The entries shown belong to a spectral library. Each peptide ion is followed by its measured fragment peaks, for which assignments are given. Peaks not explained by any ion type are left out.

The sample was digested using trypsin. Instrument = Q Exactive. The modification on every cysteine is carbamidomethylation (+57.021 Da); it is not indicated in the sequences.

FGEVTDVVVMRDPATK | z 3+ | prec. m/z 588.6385
129.102 41 y1-H2O
130.087 22 y1-NH3
147.113 40 y1
169.097 5 internal-PA
173.129 11 internal-VT-CO
177.102 45 a2
183.113 22 internal-VT-H2O
187.071 30 internal-GE
189.087 6 internal-TD-CO
199.145 4 internal-VV
201.123 28 internal-VT
205.097 67 b2
217.082 16 internal-TD
229.118 15 internal-EV
230.150 13 y2-H2O
248.161 47 y2
270.145 13 internal-PAT
286.139 7 internal-GEV
298.140 6 internal-VTD-H2O
306.145 7 a3
316.150 25 internal-VTD
334.139 34 b3
398.240 17 y4-H2O
415.220 6 internal-VTDV
416.250 100 y4
818.418 22 y7
917.494 30 y8
1016.561 22 y9
1115.625 4 y10
1230.651 12 y11
Probability: 99%

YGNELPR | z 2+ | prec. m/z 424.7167
70.066 8 imm P
84.045 6 imm E-H2O
86.097 30 imm L/I
87.056 6 imm N
102.055 3 imm E
112.087 1 imm R-NH3
136.076 100 imm Y
175.119 8 y1
193.097 5 a2
221.093 5 b2
244.093 1 internal-NE
255.145 6 y2-NH3
272.172 14 y2
301.114 1 internal-GNE
385.255 6 y3
496.289 1 y4-H2O
514.300 6 y4
628.342 7 y5
668.337 4 y6-NH3
685.363 16 y6
Probability: 99%